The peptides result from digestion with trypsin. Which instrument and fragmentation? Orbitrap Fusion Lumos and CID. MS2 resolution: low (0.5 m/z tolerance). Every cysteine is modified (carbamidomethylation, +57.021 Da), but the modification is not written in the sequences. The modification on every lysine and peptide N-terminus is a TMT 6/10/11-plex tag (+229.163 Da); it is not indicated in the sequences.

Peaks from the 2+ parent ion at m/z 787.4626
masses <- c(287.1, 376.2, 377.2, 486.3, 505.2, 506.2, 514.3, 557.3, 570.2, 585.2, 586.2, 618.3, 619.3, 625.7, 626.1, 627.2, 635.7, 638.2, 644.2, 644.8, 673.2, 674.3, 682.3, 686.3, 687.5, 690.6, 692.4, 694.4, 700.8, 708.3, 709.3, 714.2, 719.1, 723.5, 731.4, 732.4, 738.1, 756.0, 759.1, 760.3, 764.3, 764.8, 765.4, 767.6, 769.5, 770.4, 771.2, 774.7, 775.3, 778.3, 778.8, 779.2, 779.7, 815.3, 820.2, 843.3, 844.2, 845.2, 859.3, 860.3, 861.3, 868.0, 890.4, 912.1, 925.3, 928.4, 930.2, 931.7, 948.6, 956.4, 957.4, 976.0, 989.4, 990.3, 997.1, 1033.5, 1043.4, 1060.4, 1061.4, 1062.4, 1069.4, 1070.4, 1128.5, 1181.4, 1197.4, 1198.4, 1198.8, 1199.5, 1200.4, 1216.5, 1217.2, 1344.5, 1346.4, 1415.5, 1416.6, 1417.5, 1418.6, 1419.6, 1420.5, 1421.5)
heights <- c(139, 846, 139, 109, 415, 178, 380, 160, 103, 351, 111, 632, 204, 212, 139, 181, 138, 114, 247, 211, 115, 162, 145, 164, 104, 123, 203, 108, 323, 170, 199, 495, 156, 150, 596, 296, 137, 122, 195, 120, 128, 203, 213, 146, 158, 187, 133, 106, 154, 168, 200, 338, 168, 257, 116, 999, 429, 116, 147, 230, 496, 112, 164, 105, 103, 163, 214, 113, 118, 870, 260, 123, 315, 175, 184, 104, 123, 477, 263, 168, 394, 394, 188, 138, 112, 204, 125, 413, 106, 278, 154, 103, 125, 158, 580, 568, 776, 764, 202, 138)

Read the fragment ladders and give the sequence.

Precursor m/z 787.4626, charge 2+, neutral mass 1572.911 Da.

Here is the y series, read from the C-terminus and starting from water plus a proton (19.018):
y1 376.2: +357.2 = K(+229.16)
y2 505.2: +129.0 = E
y3 618.3: +113.1 = L/I
y4 731.4: +113.1 = L/I
y5 859.3: +127.9 = Q
y ion 1216.5: +357.2 = maybe K(+229.16)
Gap from the last y ion to MH+: 357.4 = Q with the terminal +229.16

Starting from a proton (1.007), the b series reads from the N-terminus:
b ion 586.2: +585.2 = a gap (residues unknown)
b ion 843.3: +257.1 = a gap (could be A + W, or C(+57.02) + P, or E + Q, or R + T, in either order)
b ion 956.4: +113.1 = L/I
b ion 1069.4: +113.0 = L/I
Interval from the last b ion to the full peptide (MH+ less H2O): 486.5 = a gap (could be E + K(+229.16), in either order)

Between the cleavages of b 586.2 and y 1216.5, by the precursor mass: 227.8 = a gap (could be D + L/I, or E + V, or M + P, or N + N, in either order)
Between the cleavages of b 586.2 and y 859.3, by the precursor mass: 129.4 = E

These singly charged ions give only part of the sequence: Q[227.8]EQLLEK. Any L could be I.

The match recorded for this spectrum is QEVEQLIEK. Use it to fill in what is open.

227.8 = EV (calculated 228.111)
The whole peptide comes to 1572.913 Da, against 1572.911 measured.

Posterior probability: 99%
What each peak is:
376.2,y1
505.2,y2
618.3,y3
731.4,y4
859.3,y5
1216.5,y8
586.2,b3
843.3,b5
956.4,b6
1069.4,b7
778.3,p-H2O²⁺
377.2,y1 iso1
506.2,y2 iso1
619.3,y3 iso1
732.4,y4 iso1
844.2,b5 iso1
957.4,b6 iso1